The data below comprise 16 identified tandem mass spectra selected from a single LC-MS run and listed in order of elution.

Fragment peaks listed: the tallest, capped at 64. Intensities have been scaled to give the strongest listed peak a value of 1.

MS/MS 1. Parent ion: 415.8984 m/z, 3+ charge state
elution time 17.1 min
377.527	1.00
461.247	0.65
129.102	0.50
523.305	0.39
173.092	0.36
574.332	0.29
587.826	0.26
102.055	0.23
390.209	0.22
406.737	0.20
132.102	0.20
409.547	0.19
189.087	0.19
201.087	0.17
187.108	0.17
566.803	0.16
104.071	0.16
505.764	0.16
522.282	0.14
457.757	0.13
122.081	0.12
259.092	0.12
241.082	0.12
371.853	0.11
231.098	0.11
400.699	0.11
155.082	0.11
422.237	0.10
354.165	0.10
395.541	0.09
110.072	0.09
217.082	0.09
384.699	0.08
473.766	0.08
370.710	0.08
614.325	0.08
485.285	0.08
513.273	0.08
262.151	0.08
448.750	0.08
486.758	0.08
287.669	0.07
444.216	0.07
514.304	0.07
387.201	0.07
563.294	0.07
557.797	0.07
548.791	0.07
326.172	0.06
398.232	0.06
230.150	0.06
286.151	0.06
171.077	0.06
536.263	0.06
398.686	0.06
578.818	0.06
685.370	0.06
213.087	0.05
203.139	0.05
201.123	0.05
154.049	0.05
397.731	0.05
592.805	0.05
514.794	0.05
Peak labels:
immonium E: 102.055
y1: 132.102
a2: 173.092
b2: 201.087
y2: 203.139
internal AREK: 485.285
b9-18(2+): 513.273
y9-18(2+): 514.304
y9-17(2+): 514.794
b9(2+): 522.282
y9(2+): 523.305
b10-18(2+): 548.791
b10(2+): 557.797
y10-18(2+): 578.818
y10(2+): 587.826
b6: 685.370
Proposed peptide: AEAREKETKAL - 0.99

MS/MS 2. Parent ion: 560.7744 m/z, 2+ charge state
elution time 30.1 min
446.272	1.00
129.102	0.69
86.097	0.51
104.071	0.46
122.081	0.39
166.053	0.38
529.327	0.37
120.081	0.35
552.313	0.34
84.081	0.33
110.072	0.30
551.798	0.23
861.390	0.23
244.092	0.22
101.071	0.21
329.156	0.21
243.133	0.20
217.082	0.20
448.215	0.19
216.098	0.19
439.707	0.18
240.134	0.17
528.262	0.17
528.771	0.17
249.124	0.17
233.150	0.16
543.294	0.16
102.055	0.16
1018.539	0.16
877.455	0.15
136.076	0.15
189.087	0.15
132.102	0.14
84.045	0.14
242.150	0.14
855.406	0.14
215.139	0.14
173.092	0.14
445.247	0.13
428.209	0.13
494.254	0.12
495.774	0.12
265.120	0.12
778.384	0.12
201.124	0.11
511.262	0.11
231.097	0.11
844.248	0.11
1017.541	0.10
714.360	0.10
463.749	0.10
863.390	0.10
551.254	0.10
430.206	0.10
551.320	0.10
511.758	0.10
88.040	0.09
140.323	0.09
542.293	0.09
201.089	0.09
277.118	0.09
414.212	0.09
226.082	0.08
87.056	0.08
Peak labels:
immonium E-18: 84.045
immonium L/I: 86.097
a1: 87.056
immonium Q: 101.071
immonium E: 102.055
y1: 132.102
a2: 216.098
b2-18: 226.082
y2-18: 242.150
y2-17: 243.133
b2: 244.092
b6: 714.360
y6: 778.384
b7: 861.390
y7: 877.455
Proposed peptide: NEVRQSM[+15.9949]QL - 0.99

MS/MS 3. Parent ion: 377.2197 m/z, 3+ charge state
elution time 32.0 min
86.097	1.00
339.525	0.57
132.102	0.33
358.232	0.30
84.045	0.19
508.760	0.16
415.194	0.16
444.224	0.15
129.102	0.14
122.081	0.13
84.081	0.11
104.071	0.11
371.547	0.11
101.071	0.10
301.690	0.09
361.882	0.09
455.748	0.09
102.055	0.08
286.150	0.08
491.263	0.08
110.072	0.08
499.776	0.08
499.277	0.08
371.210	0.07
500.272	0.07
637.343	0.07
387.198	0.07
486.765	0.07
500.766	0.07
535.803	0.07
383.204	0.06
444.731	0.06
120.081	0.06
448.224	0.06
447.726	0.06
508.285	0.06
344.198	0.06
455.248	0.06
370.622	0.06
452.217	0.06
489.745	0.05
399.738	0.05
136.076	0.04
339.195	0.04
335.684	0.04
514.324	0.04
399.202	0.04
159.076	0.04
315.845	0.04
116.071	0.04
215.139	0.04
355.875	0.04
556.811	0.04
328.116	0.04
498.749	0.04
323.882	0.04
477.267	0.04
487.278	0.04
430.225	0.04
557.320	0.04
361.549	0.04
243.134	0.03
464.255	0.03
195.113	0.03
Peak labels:
immonium E-18: 84.045
immonium L/I: 86.097
immonium E: 102.055
y1: 132.102
b2: 286.150
y6(2+): 358.232
p-18(3+): 371.210
p-17(3+): 371.547
a3: 387.198
b6-17(2+): 399.202
b3: 415.194
b7-18(2+): 455.248
b7-17(2+): 455.748
b7(2+): 464.255
y8(2+): 487.278
b8-17(2+): 491.263
b8(2+): 499.776
Proposed peptide: REESRRLAL - 0.95

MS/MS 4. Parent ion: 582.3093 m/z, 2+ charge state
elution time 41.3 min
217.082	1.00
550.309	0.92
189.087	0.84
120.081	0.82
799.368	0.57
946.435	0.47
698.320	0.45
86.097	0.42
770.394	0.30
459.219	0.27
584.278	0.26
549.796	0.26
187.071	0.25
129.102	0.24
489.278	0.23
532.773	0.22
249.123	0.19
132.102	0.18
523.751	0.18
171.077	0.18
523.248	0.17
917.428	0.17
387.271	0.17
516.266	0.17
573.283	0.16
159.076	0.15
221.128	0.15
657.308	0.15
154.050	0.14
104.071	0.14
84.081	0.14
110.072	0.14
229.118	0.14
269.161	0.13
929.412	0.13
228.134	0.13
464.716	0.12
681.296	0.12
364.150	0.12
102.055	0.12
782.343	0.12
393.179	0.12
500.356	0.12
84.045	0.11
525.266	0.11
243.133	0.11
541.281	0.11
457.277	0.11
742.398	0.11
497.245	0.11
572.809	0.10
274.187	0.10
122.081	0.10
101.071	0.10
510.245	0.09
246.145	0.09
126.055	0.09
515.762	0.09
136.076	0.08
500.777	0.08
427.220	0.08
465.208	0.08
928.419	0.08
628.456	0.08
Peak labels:
immonium E-18: 84.045
immonium K-17: 84.081
immonium L/I: 86.097
immonium E: 102.055
a2: 159.076
b2: 187.071
y2: 274.187
y3: 387.271
y8-64(2+): 457.277
y8(2+): 489.278
y4: 500.356
p-64(2+): 550.309
y5: 628.456
Proposed peptide: GESDM[+15.9949]KIIRV - 0.90
Likely co-fragmented peptide: SEFTNSNNHL (2+), giving y1 132.102, b2 217.082, y2 269.161, b3 364.150, y4 497.245, y5 584.278, y6 698.320, y7 799.368, y8 946.435

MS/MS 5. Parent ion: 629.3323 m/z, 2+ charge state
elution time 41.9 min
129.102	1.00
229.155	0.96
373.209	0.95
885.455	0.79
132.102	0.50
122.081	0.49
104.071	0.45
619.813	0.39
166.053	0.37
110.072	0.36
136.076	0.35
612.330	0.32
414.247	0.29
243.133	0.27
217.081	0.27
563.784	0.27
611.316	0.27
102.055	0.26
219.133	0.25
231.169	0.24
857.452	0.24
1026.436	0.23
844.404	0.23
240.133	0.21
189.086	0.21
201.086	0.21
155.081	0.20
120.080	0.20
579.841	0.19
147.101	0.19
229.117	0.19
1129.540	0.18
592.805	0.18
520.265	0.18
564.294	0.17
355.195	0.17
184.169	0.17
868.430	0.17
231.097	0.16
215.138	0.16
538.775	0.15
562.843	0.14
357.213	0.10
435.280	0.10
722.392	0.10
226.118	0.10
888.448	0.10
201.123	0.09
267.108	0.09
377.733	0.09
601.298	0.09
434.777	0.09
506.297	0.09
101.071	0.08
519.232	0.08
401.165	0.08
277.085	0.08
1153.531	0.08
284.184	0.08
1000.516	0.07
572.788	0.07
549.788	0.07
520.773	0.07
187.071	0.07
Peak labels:
immonium E: 102.055
y1: 132.102
immonium Y: 136.076
y2-18: 201.123
y2: 219.133
b2-18: 240.133
y4-18: 355.195
y4: 373.209
b3: 414.247
b9(2+): 520.265
b10(2+): 563.784
b6: 722.392
y8: 844.404
b7-17: 868.430
b7: 885.455
y9: 1000.516
Proposed peptide: KERPPNYPGSL - 0.99

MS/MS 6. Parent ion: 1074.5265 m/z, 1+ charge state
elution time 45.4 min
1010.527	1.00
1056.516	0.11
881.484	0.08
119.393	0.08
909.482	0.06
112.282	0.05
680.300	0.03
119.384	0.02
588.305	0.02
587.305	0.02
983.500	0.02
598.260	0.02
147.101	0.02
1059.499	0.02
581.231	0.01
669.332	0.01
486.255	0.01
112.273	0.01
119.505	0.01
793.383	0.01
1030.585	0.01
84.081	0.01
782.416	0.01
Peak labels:
b5-17: 581.231
b5: 598.260
b6-17: 680.300
b7-17: 793.383
a8: 881.484
b8: 909.482
p-64: 1010.527
p-18: 1056.516
Proposed peptide: [-17.0265]-QENSRVIVM[+15.9949] - 0.90

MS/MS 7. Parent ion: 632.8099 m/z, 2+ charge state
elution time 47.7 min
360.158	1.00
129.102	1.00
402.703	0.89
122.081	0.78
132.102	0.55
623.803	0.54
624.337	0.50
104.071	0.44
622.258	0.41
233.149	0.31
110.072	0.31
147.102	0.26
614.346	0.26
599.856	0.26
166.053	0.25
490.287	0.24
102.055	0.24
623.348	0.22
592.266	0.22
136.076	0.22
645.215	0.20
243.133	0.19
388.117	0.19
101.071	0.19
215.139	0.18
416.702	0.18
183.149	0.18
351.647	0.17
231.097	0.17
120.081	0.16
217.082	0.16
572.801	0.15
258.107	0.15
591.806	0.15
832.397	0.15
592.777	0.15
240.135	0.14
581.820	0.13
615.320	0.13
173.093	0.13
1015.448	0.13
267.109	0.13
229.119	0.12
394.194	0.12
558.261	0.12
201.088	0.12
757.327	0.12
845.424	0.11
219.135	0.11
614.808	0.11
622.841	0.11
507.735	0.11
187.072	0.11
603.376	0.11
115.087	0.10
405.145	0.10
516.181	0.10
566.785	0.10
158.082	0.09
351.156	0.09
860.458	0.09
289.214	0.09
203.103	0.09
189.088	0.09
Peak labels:
a1: 101.071
immonium E: 102.055
y1: 132.102
y2-18: 215.139
y2: 233.149
b2: 258.107
b3-17: 388.117
b3: 405.145
y4: 490.287
b8-18(2+): 507.735
b4-17: 516.181
b9-18(2+): 558.261
y5: 603.376
p-18(2+): 623.803
b5-17: 645.215
b6-18: 757.327
y7: 860.458
b8-17: 1015.448
Proposed peptide: QEM[+15.9949]QELKETL - 0.99

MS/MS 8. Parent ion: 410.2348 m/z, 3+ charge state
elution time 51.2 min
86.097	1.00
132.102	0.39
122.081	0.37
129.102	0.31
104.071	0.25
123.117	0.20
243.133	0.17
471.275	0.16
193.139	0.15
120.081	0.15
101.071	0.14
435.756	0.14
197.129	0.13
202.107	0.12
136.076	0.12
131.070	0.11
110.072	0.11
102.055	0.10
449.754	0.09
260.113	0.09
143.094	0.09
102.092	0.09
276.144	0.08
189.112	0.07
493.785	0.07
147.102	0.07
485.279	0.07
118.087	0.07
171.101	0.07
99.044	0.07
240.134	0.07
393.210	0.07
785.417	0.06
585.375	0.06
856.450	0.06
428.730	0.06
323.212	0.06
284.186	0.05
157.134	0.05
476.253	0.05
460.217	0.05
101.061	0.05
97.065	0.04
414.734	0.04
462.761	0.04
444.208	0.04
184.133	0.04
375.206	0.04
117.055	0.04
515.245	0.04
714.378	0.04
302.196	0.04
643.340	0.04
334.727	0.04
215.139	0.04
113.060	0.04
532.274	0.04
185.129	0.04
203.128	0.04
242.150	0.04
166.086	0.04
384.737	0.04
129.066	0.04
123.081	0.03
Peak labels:
immonium L/I: 86.097
immonium Q: 101.071
immonium E: 102.055
y1: 132.102
b2-18: 240.134
y2-18: 242.150
y2-17: 243.133
y8-17(2+): 384.737
b8(2+): 393.210
b4: 444.208
b9(2+): 449.754
b5: 515.245
b6: 643.340
b7: 714.378
b8: 785.417
Proposed peptide: KEADAKAAIAQL - 0.99

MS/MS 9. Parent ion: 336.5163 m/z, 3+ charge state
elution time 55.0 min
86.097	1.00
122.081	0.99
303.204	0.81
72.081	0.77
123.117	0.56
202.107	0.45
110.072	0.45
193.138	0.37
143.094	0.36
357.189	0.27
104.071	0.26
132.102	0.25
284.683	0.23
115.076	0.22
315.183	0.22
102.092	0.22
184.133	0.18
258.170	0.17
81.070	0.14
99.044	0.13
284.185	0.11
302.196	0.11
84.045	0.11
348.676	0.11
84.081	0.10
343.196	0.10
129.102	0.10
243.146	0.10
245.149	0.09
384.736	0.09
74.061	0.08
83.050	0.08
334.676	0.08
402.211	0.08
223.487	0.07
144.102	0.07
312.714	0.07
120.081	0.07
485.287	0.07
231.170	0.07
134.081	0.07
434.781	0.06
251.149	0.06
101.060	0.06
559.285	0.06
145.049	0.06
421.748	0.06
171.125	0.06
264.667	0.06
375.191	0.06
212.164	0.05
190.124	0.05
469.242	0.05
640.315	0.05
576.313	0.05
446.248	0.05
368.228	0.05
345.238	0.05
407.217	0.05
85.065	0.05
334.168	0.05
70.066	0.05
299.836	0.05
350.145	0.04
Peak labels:
immonium V: 72.081
immonium E-18: 84.045
immonium L/I: 86.097
immonium H: 110.072
y1: 132.102
y2: 231.170
p-64(3+): 315.183
b3-64: 350.145
y3: 368.228
y7-18(2+): 421.748
b5-64: 576.313
b5: 640.315
Proposed peptide: M[+15.9949]EHLIHVL - 0.90

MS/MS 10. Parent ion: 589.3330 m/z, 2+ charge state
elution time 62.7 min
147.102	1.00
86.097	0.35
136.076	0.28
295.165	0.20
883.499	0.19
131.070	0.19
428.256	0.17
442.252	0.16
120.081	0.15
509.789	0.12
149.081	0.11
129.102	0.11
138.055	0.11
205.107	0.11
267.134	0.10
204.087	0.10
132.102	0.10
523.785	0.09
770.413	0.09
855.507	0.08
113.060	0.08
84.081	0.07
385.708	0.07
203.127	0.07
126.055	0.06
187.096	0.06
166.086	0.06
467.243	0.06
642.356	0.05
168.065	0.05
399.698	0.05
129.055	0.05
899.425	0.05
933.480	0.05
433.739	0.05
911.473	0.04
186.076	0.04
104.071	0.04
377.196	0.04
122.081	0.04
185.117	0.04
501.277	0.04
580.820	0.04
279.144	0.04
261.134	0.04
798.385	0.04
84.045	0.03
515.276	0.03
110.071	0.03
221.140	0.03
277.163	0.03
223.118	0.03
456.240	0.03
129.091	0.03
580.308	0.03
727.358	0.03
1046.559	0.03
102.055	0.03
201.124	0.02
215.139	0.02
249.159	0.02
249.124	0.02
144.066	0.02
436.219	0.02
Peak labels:
immonium E-18: 84.045
immonium K-17: 84.081
immonium L/I: 86.097
immonium E: 102.055
y1: 132.102
immonium Y: 136.076
y2: 295.165
b6-17(2+): 377.196
b6(2+): 385.708
b7-17(2+): 433.739
b7(2+): 442.252
b8-17(2+): 515.276
b8(2+): 523.785
p-17(2+): 580.820
b5: 642.356
b6: 770.413
a7: 855.507
b7: 883.499
b8: 1046.559
Proposed peptide: KERLDQIYL - 0.95

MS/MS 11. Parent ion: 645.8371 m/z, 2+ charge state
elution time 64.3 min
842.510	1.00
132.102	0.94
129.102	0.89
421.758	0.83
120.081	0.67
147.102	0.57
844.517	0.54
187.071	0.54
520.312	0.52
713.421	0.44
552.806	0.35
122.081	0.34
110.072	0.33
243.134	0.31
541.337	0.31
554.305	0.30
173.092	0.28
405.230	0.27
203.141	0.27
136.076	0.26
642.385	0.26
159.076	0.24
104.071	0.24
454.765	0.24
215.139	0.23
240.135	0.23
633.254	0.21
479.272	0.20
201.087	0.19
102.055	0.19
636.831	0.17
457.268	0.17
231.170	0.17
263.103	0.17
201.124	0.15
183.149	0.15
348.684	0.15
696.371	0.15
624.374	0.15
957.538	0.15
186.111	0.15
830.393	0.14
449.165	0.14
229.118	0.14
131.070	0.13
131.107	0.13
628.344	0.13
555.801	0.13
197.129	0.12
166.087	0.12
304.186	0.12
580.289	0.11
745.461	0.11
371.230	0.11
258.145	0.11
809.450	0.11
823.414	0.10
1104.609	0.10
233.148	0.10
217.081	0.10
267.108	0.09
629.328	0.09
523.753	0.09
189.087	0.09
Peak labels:
immonium E: 102.055
immonium F: 120.081
y1: 132.102
a2: 159.076
b2: 187.071
y7(2+): 421.758
b4: 449.165
y8(2+): 479.272
b9(2+): 523.753
y9(2+): 552.806
b10(2+): 580.289
b6: 633.254
p-18(2+): 636.831
y6: 745.461
y7: 842.510
y8: 957.538
y9: 1104.609
Proposed peptide: GEFDPSKERLL - 0.99

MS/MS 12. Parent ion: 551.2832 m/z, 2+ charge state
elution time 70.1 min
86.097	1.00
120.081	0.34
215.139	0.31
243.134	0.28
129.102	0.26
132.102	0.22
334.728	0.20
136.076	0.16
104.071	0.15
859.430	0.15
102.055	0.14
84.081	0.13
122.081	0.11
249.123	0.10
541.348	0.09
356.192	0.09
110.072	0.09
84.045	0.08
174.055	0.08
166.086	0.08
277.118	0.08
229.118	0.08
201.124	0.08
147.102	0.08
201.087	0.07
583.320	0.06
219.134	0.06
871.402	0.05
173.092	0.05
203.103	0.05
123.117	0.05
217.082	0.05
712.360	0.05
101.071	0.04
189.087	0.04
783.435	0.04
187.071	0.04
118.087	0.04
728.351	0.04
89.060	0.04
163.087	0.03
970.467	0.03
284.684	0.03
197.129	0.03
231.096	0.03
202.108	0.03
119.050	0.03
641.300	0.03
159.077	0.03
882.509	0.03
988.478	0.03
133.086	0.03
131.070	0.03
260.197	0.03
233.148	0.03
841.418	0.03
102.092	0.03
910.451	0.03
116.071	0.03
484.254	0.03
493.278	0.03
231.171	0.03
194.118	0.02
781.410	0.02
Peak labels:
immonium E-18: 84.045
immonium L/I: 86.097
immonium Q: 101.071
immonium E: 102.055
immonium H: 110.072
immonium F: 120.081
y1: 132.102
y2-18: 201.124
a2: 215.139
y2: 219.134
internal EV: 229.118
b2: 243.134
internal EF-28: 249.123
internal EF: 277.118
y3: 356.192
y4: 484.254
y5: 583.320
y6: 712.360
y7-18: 841.418
y7: 859.430
b8: 970.467
y8: 988.478
Proposed peptide: LEFEVQHSI - 0.99

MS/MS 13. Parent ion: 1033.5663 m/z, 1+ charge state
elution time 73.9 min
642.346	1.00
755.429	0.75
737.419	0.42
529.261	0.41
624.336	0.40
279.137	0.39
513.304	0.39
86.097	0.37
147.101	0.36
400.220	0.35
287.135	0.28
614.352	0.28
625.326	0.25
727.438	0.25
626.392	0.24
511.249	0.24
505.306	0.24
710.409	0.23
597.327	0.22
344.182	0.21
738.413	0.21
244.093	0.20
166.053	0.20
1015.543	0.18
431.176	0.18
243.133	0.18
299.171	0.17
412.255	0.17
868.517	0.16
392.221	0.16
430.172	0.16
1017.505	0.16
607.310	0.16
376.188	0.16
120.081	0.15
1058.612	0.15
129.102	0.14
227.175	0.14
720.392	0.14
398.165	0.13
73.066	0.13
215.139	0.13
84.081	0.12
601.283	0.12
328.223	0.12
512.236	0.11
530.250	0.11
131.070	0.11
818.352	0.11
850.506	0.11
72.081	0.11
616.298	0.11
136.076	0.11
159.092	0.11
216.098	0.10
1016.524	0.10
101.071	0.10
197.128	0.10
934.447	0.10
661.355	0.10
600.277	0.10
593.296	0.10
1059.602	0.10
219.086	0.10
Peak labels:
immonium L/I: 86.097
immonium Q: 101.071
y1: 166.053
a2: 215.139
internal LI: 227.175
b2: 243.133
y2: 279.137
internal TGQ: 287.135
internal GQL: 299.171
y3-64: 328.223
b3: 344.182
y3: 392.221
internal TGQL: 400.220
internal GQLI: 412.255
y4: 505.306
b5-18: 511.249
b5-17: 512.236
b5: 529.261
a6: 614.352
b6-18: 624.336
b6-17: 625.326
b6: 642.346
a7: 727.438
b7-18: 737.419
b7: 755.429
b8-18: 850.506
b8: 868.517
p-18: 1015.543
p-17: 1016.524
Proposed peptide: LETGQLIIM[+15.9949] - 0.90

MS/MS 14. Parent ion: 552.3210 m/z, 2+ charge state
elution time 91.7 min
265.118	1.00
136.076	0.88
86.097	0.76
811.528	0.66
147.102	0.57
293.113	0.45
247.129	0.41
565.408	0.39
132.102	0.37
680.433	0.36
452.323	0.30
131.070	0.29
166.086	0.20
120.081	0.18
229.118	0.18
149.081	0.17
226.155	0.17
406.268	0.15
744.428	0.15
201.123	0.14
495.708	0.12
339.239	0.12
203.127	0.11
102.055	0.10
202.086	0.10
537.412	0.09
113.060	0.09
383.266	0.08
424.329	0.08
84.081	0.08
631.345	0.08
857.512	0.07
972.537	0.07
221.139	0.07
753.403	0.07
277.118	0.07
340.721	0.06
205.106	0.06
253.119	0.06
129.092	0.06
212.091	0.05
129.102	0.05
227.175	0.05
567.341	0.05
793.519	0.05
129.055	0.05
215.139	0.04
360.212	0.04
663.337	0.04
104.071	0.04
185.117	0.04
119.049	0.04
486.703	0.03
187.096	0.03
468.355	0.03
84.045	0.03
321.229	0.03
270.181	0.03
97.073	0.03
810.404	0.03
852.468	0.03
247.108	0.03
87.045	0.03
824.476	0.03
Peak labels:
immonium E-18: 84.045
immonium K-17: 84.081
immonium L/I: 86.097
immonium E: 102.055
y1: 132.102
immonium Y: 136.076
internal PK: 226.155
internal LI: 227.175
y2-18: 229.118
y2: 247.129
a2: 265.118
b2: 293.113
internal PKL: 339.239
y3: 360.212
y7(2+): 406.268
internal PKLI: 452.323
internal KLII: 468.355
internal PKLII: 565.408
b5: 631.345
internal PKLIID: 680.433
b6: 744.428
y7-18: 793.519
y7: 811.528
b7: 857.512
b8: 972.537
Proposed peptide: YEPKLIIDL - 0.99

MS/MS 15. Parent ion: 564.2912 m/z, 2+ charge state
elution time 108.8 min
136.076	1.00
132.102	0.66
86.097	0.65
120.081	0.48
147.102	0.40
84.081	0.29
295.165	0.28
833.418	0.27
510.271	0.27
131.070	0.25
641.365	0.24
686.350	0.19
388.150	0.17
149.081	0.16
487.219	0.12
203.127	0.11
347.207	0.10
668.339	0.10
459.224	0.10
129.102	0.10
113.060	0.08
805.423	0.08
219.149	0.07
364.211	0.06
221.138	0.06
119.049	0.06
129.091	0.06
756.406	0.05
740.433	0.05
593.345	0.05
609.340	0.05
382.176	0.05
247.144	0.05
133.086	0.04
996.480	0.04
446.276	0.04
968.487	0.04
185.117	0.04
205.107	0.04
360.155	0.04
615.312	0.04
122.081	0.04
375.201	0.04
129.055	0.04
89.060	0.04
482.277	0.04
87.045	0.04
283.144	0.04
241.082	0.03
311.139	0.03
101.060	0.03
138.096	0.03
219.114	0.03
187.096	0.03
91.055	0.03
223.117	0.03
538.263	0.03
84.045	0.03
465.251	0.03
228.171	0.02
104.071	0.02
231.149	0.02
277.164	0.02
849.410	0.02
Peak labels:
a1: 84.045
immonium K-17: 84.081
immonium L/I: 86.097
immonium F: 120.081
y1: 132.102
immonium Y: 136.076
internal AF: 219.114
internal FV-28: 219.149
internal VK: 228.171
b2: 241.082
internal FV: 247.144
internal FY-28: 283.144
y2: 295.165
internal FY: 311.139
internal KAF: 347.207
a3: 360.155
internal AFY: 382.176
b3: 388.150
internal FVKA: 446.276
a4: 459.224
b4: 487.219
internal KAFY: 510.271
b5: 615.312
y5: 641.365
b6-18: 668.339
b6: 686.350
y6: 740.433
a7: 805.423
b7: 833.418
a8: 968.487
b8: 996.480
Proposed peptide: [-17.0265]-QEFVKAFYL - 0.99

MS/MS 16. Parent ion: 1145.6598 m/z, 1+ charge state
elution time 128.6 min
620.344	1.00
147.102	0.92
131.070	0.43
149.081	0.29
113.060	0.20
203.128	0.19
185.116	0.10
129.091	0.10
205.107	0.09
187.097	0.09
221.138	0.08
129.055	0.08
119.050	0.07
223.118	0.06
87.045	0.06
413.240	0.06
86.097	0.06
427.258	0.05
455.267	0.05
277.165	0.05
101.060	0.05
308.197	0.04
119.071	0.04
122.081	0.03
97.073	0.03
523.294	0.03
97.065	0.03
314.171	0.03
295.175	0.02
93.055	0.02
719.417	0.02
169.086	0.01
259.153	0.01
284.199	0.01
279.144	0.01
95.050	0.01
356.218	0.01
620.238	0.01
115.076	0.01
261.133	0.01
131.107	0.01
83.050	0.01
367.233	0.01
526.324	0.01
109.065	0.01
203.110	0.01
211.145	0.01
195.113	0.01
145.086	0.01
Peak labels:
immonium L/I: 86.097
internal IAV: 284.199
internal PPL: 308.197
internal EIA: 314.171
b3: 356.218
internal EIAV: 413.240
b4: 427.258
internal PPLF: 455.267
y4: 523.294
b5: 526.324
y5: 620.344
y6: 719.417
Proposed peptide: IEIAVPPLFF - 0.90

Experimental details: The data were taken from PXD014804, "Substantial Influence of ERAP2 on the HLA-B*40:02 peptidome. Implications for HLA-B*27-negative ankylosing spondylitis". Source organism: Homo sapiens. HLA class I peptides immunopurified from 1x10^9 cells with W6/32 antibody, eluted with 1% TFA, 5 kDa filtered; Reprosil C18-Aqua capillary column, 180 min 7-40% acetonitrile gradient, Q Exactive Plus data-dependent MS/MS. Sample details: strain: HMy2.C1R transfected with HLA-B*40:02; material: B lymphoblastoid cells; extract: HLA class I-bound peptides (W6/32 immunoaffinity, acid elution). Data were acquired on peptides that had not been treated with a protease. The fragmentation method was HCD.